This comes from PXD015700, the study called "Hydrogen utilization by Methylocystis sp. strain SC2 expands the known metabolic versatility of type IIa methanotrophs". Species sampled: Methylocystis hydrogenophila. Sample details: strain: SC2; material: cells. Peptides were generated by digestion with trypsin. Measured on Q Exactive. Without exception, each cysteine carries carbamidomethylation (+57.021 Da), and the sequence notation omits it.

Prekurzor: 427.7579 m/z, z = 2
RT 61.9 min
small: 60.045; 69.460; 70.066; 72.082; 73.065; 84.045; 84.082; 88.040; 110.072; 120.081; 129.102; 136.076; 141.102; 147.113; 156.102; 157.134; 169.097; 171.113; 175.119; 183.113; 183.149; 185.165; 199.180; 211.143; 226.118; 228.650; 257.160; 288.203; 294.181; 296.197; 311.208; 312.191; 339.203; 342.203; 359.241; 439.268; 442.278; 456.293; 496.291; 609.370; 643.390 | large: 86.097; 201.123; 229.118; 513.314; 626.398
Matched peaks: 175.12 is y(1) +R; 288.20 is y(2) +L; 359.24 is y(3) +A; 456.29 is y(4) +P; 228.65 is y(4)^2+; 513.31 is y(5) +G; 257.16 is y(5)^2+; 626.40 is y(6) +L; 229.12 is b(2) +DL; 342.20 is b(3) +L; 439.27 is y(4)-NH3; 496.29 is y(5)-NH3; 609.37 is y(6)-NH3; 88.04 is a(1); 201.12 is a(2); 141.10 is internal-PA-CO; 169.10 is internal-PA; 171.11 is internal-LG; 226.12 is internal-GPA; 339.20 is internal-LGPA; 70.07 is Imm-P; 86.10 is Imm-L/I
Suggested sequence: DLLGPALR (0.99)
Modified residues: none
Monoisotopic mass: 853.5022 Da
Precursor error: -1.1 ppm
Backbone bonds with an ion: 6 of 7
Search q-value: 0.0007
Measured neutral mass: 853.501 Da
Residues whose order the peaks leave open: D1-L2